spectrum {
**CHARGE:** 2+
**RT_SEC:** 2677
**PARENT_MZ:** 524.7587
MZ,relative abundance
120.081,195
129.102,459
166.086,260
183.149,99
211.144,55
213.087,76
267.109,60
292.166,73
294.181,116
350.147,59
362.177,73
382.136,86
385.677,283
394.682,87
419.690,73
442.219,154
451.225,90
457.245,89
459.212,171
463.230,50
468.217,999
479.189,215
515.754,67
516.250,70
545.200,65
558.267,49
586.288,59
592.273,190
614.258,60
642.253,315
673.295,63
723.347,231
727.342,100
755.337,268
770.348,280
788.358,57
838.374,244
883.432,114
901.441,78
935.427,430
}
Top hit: LPDHEYKF 99%
Mods: none
Monoisotopic mass: 1047.5025 Da
Precursor mass error: +0.3 ppm
Intensity explained: 82%
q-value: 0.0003
Protein match: Myosin light chain kinase, smooth muscle (MYLK, Q15746)
Protein positions: 1395-1402
Organism: Homo sapiens
Observed mass: 1047.503 Da
Order not fixed by the main ion series: none
Fragment annotation: 120.081 F immonium; 166.086 y1; 183.149 a2; 211.144 b2; 213.087 int(PD); 267.109 int(HE); 292.166 int(YK); 294.181 y2; 350.147 int(PDH); 362.177 y5(2+); 382.136 int(DHE); 419.690 y6(2+); 442.219 b7(2+); 457.245 y3; 459.212 y7-H2O(2+); 463.230 b4; 468.217 y7(2+); 479.189 int(PDHE); 515.754 precursor-H2O(2+); 516.250 precursor-NH3(2+); 545.200 int(DHEY); 558.267 int(HEYK); 586.288 y4; 592.273 b5; 642.253 int(PDHEY); 723.347 y5; 727.342 a6; 755.337 b6; 770.348 int(PDHEYK); 838.374 y6; 883.432 b7; 935.427 y7

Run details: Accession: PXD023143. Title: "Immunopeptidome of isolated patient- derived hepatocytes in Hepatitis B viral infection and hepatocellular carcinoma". Species: Homo sapiens. Recorded for this sample: extract: HLA-I bound peptides (immunoprecipitation). These are peptides measured without any protease digest. Instrument: Orbitrap Fusion Lumos (fragmentation by HCD).